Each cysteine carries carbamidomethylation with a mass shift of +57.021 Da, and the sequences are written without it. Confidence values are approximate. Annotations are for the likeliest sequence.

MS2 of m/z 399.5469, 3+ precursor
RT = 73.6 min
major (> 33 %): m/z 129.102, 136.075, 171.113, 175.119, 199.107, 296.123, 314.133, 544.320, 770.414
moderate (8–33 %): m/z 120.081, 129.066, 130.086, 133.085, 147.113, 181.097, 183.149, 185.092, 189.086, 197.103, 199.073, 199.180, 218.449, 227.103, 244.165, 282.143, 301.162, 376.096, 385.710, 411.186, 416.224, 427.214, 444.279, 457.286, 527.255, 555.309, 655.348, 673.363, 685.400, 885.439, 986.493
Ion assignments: y1 +K 147.113, y2 +P 244.165, y4 +GR 457.286, y5 +S 544.320, y6 +E 673.363, y7 +P 770.414, y7++ 385.710, y8 +D 885.439, y9 +T 986.493, b4 427.214, y1-H2O 129.102, y1-NH3 130.086, y6-H2O 655.348, a2 183.149, int(PT-CO) 171.113, int(PT-H2O) 181.097, int(PT) 199.107, int(PE) 227.103, int(PTD-H2O) 296.123, int(SGR) 301.162, int(PTD) 314.133, int(PTDP) 411.186, int(PESGR) 527.255
Possible peptides:
#1 LPTDPESGRPK (0.99)
Chemical formula: C51H85N15O18
Mass error: -0.7 ppm
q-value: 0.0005
Organism: Aspergillus fumigatus

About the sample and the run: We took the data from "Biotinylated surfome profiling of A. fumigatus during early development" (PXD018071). This one is from Aspergillus fumigatus CEA10. Experimental condition: strain: CEA10; extract: SDS buffer extract. The digest was prepared with trypsin. Instrument of acquisition: Q Exactive HF.